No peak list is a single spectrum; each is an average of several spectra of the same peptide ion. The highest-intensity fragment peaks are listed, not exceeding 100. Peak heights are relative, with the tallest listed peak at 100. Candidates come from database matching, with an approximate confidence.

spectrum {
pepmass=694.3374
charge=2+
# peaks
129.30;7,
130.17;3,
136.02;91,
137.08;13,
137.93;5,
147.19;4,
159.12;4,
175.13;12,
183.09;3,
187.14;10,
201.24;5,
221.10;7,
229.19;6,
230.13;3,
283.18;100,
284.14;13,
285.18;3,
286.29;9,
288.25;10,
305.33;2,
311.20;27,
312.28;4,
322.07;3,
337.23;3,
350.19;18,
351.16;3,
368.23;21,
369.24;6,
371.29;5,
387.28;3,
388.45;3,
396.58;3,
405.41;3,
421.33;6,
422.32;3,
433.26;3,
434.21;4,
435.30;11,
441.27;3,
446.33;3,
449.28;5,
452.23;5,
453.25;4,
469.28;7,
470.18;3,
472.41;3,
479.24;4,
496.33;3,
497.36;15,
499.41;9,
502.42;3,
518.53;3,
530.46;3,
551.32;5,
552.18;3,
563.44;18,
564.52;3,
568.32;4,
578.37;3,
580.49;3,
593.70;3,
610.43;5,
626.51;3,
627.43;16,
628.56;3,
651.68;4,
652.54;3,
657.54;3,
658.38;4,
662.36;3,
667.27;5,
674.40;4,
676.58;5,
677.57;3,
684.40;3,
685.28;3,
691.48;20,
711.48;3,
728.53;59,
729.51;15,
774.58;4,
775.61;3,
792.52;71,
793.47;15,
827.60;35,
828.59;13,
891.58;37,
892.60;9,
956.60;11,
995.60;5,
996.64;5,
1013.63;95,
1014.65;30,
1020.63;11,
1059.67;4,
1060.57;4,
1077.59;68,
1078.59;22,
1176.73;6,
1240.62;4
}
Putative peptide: FYGEVTQQM[+15.9949]LR
Match confidence: confident
Modifications: oxidation on M9
Calculated mass: 1386.6602 Da
Residues the ladder does not order: none
Explained peaks: 283.18 is a2; 136.02 is imm Y; 792.52 is y6; 1077.59 is y9; 891.58 is y7; 311.20 is b2; 1078.59 is y9+i; 368.23 is b3; 691.48 is y5; 563.44 is y4; 350.19 is b3-H2O; 793.47 is y6+i; 497.36 is b4; 175.13 is y1; 435.30 is y3; 1020.63 is y8; 288.25 is y2; 892.60 is y7+i; 469.28 is a4; 369.24 is b3+i; 1240.62 is y10; 1060.57 is y9-NH3; 674.40 is y5-NH3; 1059.67 is y9-H2O; 568.32 is a5; 479.24 is b4-H2O; 564.52 is y4+i; 578.37 is b5-H2O; 351.16 is b3-H2O+i; 446.33 is y7(2+)

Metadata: The sample under study is from Zea mays. Method used for fragmentation: HCD. Fragment masses are of low resolution, good to about 0.5 m/z.